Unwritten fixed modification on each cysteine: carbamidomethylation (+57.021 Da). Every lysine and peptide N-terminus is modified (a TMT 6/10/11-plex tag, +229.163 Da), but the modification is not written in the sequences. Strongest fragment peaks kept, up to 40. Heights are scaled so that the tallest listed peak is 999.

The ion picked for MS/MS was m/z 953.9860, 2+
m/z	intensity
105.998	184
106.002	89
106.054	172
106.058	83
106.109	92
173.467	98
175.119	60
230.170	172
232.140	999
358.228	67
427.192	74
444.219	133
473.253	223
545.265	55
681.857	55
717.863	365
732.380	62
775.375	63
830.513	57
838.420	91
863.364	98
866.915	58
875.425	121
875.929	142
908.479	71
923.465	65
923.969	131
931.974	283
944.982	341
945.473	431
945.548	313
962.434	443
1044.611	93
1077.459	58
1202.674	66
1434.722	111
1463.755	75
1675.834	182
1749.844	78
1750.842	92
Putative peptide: QDKDVSACTPDGR (high, 99%)
Modifications: only the fixed ones
Chemical formula: C72[13C]8H133N21[15N]2O28S
Intensity explained: 68%
Cleavages seen: 10 of 12
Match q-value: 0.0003
Organism: Chaetomium thermophilum
Residues whose order the peaks leave open: S6-A7, P10-D11
Fragment matches: y2+ at 232.140; y9+ at 962.434; prec-NH3++ at 945.473; y11++ at 717.863; prec-H2O++ at 944.982; b2+ at 473.253; b11+ at 1675.834; cleaved tag at 230.170; y4+ at 444.219; y11+ at 1434.722; y8+ at 863.364; b5+ at 1044.611; b11++ at 838.420; b9+ at 1463.755; y4-NH3+ at 427.192; b1+ at 358.228; b7+ at 1202.674; y12++ at 775.375; b9++ at 732.380; y1+ at 175.119; y10+ at 1077.459; b3+ at 830.513; y5+ at 545.265; b8++ at 681.857

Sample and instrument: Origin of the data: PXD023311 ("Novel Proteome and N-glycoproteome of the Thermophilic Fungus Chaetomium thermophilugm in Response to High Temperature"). The biological material was derived from Thermochaetoides thermophila. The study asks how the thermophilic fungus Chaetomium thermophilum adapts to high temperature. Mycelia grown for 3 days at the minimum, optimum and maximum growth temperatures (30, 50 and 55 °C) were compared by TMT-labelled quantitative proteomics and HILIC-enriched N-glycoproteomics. Recorded for this sample: strain: CGMCC 3.17990; material: mycelium; medium: CCM medium; time: 3 days growth; temperature: 30, 50 and 55 °C mixed in one TMT set; fraction: 7. Proteolytic enzyme: trypsin. Note that the data were acquired on Q Exactive Plus with HCD fragmentation.